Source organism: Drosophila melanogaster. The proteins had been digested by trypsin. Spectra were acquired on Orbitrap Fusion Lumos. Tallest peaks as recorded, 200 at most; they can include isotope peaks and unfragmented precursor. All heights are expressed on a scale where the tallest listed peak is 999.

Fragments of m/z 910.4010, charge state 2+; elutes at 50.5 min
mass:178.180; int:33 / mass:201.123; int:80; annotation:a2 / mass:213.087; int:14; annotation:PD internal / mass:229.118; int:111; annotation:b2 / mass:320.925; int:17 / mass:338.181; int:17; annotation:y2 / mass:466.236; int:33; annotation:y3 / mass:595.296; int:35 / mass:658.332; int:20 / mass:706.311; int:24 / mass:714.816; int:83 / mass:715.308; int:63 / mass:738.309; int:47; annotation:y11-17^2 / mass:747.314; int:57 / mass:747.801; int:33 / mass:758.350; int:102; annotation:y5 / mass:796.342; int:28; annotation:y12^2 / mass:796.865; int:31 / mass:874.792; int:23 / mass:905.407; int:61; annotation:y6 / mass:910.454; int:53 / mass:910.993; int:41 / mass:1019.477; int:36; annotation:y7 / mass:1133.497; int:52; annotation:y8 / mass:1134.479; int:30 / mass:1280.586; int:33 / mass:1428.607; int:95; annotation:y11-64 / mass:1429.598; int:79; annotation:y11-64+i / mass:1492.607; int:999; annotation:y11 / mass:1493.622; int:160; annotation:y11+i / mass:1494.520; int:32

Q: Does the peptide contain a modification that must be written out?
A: Yes, the peptide is modified: oxidation on M6.

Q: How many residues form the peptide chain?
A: It has 14 residues.

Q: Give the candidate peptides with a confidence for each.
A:
#1 DLVPDM[+15.9949]NNFYEQYR: high

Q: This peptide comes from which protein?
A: Succinate dehydrogenase [ubiquinone] iron-sulfur subunit, mitochondrial (SdhB, P21914), residues 145 to 158.

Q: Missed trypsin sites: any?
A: No.

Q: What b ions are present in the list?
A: b2.

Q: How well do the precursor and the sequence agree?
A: The calculated m/z comes out at 910.4014, for an error of -0.5 ppm.